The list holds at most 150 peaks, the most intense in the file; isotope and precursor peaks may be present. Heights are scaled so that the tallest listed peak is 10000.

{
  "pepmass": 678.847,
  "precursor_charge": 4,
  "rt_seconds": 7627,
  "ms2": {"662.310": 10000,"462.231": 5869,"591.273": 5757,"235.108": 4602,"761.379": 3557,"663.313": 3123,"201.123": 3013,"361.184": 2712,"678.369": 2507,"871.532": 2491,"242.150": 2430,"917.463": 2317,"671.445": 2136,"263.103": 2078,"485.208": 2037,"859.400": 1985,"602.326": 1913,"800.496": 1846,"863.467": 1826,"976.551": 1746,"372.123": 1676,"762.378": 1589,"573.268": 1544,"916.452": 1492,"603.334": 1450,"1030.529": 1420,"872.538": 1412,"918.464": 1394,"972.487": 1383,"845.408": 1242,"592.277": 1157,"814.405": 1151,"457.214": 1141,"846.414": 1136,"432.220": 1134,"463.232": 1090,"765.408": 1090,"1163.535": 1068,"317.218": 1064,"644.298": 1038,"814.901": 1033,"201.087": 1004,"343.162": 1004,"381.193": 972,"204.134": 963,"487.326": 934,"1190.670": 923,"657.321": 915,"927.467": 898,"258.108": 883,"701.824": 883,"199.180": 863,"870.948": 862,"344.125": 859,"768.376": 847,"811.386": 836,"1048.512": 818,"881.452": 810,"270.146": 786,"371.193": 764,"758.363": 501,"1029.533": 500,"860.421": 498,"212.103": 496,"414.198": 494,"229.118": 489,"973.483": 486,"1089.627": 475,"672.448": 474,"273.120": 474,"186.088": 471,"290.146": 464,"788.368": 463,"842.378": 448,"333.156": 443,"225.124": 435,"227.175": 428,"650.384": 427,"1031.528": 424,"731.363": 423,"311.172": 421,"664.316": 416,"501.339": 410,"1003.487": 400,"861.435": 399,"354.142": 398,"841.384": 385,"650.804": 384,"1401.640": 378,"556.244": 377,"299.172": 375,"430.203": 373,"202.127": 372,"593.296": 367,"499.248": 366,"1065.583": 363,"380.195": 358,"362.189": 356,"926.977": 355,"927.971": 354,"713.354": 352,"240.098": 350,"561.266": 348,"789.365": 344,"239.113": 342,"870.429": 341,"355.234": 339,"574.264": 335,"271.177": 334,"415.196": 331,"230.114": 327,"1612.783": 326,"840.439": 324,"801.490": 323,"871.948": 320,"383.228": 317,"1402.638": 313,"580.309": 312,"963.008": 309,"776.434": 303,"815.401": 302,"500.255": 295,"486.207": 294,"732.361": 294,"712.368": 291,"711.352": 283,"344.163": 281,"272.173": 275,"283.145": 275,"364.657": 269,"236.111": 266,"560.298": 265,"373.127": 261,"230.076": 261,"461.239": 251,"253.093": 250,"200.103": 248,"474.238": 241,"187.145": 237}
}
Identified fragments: 199.180 = int LI-CO, 201.087 = int AE, 212.103 = int QT-H2O, 225.124 = b2-NH3, 227.175 = int LI, 230.114 = int QT, 239.113 = int TH, 240.098 = int QE-H2O, 242.150 = b2, 253.093 = int HD, 258.108 = int QE, 273.120 = y2-NH3, 290.146 = y2, 354.142 = int THD, 361.184 = y3, 362.189 = y3 isotope, 371.193 = b3, 381.193 = y7^2+, 462.231 = y4, 463.232 = y4 isotope, 499.248 = b4, 573.268 = y5-H2O, 591.273 = y5, 592.277 = y5 isotope, 644.298 = y6-H2O, 650.804 = y12^2+, 657.321 = b6, 662.310 = y6, 663.313 = y6 isotope, 664.316 = y6 2nd isotope, 761.379 = y7, 762.378 = y7 isotope, 788.368 = b7, 789.365 = b7 isotope, 814.405 = y15^2+, 814.901 = y15^2+ isotope, 815.401 = y15^2+ 2nd isotope, 841.384 = b8-H2O, 842.378 = b8-NH3, 859.400 = b8, 870.948 = y16^2+, 917.463 = y9, 918.464 = y9 isotope, 926.977 = b17^2+, 963.008 = y18^2+, 972.487 = b9, 973.483 = b9 isotope, 1048.512 = y10, 1163.535 = y11, 1401.640 = y13, 1402.638 = y13 isotope
Candidate: LQEQTGMALILITHDMGVVAETADR 99%
Mods: none; Molecular formula: C115H194N32O39S2; Matched intensity: 49%; Bond coverage: 20 of 24; From protein: ABC transporter related protein (Pden_1668, A1B2M1); Species: Paracoccus denitrificans
Looks chimeric with: DINAFLDNVLANEGLAADR (3+), giving 229.118 = b2, 343.162 = b3, 414.198 = b4, 432.220 = y4, 561.266 = b5, 602.326 = y6, 731.363 = y7, 845.408 = y8, 916.452 = y9, 1029.533 = y10

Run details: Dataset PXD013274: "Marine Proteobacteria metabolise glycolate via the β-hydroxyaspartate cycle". Sample origin: Paracoccus denitrificans PD1222. Conditions of this sample: strain: PD1222; material: cells; time: mid-exponential phase; extract: SDS lysate, tryptic peptides (SP3). The proteins had been digested by trypsin. Spectra were acquired on Q Exactive.